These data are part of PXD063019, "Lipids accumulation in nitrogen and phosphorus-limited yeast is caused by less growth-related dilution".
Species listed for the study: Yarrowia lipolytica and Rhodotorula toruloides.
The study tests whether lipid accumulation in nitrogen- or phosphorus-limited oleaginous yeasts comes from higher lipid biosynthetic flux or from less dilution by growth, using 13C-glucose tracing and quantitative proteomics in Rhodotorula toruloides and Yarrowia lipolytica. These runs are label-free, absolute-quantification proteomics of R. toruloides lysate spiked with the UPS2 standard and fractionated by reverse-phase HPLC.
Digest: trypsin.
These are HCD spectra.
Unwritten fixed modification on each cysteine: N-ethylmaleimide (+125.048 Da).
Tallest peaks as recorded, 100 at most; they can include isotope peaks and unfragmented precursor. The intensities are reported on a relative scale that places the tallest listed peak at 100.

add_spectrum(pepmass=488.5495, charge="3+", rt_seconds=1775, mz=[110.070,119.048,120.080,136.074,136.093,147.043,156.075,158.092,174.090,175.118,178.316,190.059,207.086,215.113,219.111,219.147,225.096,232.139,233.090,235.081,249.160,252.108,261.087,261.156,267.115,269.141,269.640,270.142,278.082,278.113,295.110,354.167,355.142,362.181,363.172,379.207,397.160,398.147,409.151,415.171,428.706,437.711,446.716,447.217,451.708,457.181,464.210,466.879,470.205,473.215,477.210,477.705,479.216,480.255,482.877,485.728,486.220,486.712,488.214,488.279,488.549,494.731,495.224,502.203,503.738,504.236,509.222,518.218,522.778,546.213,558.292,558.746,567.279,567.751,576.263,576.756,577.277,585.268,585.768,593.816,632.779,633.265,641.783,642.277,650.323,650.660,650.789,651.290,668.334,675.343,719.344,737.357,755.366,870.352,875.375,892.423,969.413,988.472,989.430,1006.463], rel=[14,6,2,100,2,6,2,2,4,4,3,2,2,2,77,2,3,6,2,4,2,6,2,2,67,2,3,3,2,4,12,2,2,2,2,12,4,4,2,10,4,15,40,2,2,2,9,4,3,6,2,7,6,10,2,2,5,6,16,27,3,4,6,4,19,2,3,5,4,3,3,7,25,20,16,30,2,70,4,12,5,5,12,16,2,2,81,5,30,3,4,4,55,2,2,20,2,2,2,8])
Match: YMYNHSTSTFGR
Est. probability: 0.99
Competing matches: -
Molecular formula: C64H90N18O20S
Matched intensity: 67%
Bonds covered: 10 of 11
Order not shown by the fragments: T7-S8
Ion assignments: imm. H 110.070, imm. F 120.080, imm. Y 136.074, y1-NH3 158.092, y1 175.118, int. HS-H2O 207.086, y2-NH3 215.113, int. HS 225.096, y2 232.139, int. NH 252.108, a2 267.115, int. YN 278.113, b2 295.110, b5++ 355.142, y3-NH3 362.181, y3 379.207, int. MYN 409.151, int. YNH 415.171, y8-H2O++ 437.711, y8++ 446.716, y8++ iso1 447.217, y4 480.255, parent-NH3+++ 482.877, parent+++ 488.549, y9-H2O++ 494.731, y9-NH3++ 495.224, int. YNHS 502.203, y9++ 503.738, y9++ iso1 504.236, int. MYNH 546.213, y10-H2O++ 576.263, y10-NH3++ 576.756, y10++ 585.268, y10++ iso1 585.768, y11-H2O++ 641.783, y11-NH3++ 642.277, y6-H2O 650.323, y11++ 650.789, y11++ iso1 651.290, y6 668.334, y7-H2O 737.357, y7 755.366, y8 892.423, y9 1006.463